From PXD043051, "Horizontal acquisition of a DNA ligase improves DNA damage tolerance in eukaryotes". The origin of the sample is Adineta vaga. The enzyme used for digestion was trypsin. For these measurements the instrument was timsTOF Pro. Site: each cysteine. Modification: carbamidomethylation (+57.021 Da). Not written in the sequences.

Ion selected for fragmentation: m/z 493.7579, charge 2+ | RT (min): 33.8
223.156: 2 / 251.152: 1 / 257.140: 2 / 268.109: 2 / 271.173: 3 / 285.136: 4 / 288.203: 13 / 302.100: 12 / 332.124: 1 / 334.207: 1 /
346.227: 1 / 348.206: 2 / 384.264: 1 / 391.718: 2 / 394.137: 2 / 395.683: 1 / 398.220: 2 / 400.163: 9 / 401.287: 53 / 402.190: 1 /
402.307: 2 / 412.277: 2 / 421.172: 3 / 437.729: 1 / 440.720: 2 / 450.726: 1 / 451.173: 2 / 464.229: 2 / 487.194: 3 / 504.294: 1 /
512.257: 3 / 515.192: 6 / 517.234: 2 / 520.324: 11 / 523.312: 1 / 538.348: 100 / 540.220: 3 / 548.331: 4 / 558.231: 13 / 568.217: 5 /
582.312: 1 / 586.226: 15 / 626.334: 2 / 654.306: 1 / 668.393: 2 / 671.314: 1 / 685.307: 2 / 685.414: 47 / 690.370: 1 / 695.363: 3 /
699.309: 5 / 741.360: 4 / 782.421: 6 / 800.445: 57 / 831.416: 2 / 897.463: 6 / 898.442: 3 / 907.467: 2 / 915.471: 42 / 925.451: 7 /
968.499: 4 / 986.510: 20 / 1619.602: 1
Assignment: ADDFHILR
Probability: 0.99
Could also be: none close
Mods: none | Calculated mass: 985.4981 Da | Share of listed intensity explained: 84% | Backbone bonds with an ion: 6 of 7 | Measured neutral mass: 985.501 Da
Matched peaks:
* 538.348 = y4
* 800.445 = y6
* 401.287 = y3
* 685.414 = y5
* 915.471 = y7
* 986.510 = parent
* 586.226 = b5
* 558.231 = a5
* 288.203 = y2
* 302.100 = b3
* 400.163 = int DFH
* 515.192 = int DDFH
* 782.421 = y6-18
* 897.463 = y7-18
* 699.309 = b6
* 568.217 = b5-18
* 285.136 = int FH
* 898.442 = y7-17
* 271.173 = y2-17
* 398.220 = int FHI
* 391.718 = y6-18(2+)
* 668.393 = y5-17
* 223.156 = int HI-28
* 257.140 = int FH-28
* 384.264 = y3-17
* 671.314 = a6
* 251.152 = int HI